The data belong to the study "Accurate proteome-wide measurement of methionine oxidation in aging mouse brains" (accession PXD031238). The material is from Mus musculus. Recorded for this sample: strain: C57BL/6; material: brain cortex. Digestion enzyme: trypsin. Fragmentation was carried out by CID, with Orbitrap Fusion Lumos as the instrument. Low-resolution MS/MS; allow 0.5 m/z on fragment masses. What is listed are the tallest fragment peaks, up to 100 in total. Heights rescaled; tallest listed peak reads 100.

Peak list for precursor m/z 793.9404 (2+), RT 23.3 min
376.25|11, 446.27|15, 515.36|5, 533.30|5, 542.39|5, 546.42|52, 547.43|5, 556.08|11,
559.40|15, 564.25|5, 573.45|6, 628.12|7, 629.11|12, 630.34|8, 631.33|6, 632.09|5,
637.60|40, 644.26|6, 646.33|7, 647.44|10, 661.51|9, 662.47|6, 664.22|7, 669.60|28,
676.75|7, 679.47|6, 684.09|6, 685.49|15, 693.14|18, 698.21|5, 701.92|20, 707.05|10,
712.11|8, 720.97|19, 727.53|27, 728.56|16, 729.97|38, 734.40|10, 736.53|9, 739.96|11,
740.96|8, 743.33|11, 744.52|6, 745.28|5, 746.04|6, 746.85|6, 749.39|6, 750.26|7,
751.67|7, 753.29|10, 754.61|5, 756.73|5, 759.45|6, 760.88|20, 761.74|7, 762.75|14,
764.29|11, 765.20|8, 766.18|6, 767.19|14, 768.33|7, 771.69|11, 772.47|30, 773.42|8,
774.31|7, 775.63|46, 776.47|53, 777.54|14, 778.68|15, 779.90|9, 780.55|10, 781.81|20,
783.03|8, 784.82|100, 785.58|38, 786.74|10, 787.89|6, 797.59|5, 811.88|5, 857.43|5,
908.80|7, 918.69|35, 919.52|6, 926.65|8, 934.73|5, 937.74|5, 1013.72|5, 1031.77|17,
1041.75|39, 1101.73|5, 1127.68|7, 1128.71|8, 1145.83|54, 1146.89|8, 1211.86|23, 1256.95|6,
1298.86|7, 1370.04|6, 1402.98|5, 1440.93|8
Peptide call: AIEKNLKEDGISAAK (confidence 99%)
Mods: none | Share of listed intensity explained: 37% | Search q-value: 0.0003 | Protein match: Guanine nucleotide-binding protein G(o) subunit alpha (Gnao1, P18872) | Protein positions: 18-32 | Species: Mus musculus | Neutral mass: 1585.866 Da
Labelled peaks: 784.82 precursor-H2O²⁺, 1145.83 y11, 546.42 y6, 637.60 y12²⁺, 1041.75 b9, 918.69 y9, 669.60 b6, 1211.86 b11, 1031.77 y10, 376.25 y4, 780.55 b7-NH3, 661.51 y7, 926.65 b8, 1128.71 y11-NH3, 1440.93 b14, 1146.89 y11 isotope, 1298.86 b12, 919.52 y9 isotope, 1256.95 y12-NH3, 573.45 y11²⁺, 1370.04 b13, 547.43 y6 isotope, 1402.98 y13, 797.59 b7